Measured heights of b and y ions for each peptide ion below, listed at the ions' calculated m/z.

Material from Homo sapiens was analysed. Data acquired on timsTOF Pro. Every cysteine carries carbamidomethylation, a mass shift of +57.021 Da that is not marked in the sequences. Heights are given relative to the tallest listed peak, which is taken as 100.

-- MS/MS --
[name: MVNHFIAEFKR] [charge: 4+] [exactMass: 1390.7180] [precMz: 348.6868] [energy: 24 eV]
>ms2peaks
225.645 45 [y3^2+]
231.116 53 [b2]
303.214 46 [y2]
450.282 39 [y3]
579.325 100 [y4]
650.362 29 [y5]
742.370 53 [b6]
763.446 46 [y6]
910.515 47 [y7]

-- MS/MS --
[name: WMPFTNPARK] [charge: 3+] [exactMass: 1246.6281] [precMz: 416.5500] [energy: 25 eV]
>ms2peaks
374.251 49 [y3]
415.180 13 [b3]
465.761 56 [y8^2+]
471.304 100 [y4]
531.282 45 [y9^2+]
562.248 24 [b4]
585.347 87 [y5]
686.394 72 [y6]
833.463 26 [y7]
930.516 24 [y8]

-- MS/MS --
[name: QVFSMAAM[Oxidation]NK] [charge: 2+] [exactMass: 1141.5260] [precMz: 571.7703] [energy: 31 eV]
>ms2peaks
228.134 68 [b2]
261.156 57 [y2]
375.203 40 [b3]
408.191 63 [y3]
479.228 100 [y4]
550.265 71 [y5]
681.306 55 [y6]
768.338 49 [y7]
915.406 35 [y8]
1014.475 18 [y9]

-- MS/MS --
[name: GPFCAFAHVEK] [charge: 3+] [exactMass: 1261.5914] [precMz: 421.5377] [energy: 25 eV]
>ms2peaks
292.164 100 [y5^2+]
302.150 52 [b3]
365.698 88 [y6^2+]
375.224 50 [y3]
481.232 66 [y8^2+]
512.283 47 [y4]
554.766 43 [y9^2+]
583.320 71 [y5]
603.292 36 [y10^2+]
730.388 56 [y6]
801.425 40 [y7]
961.456 33 [y8]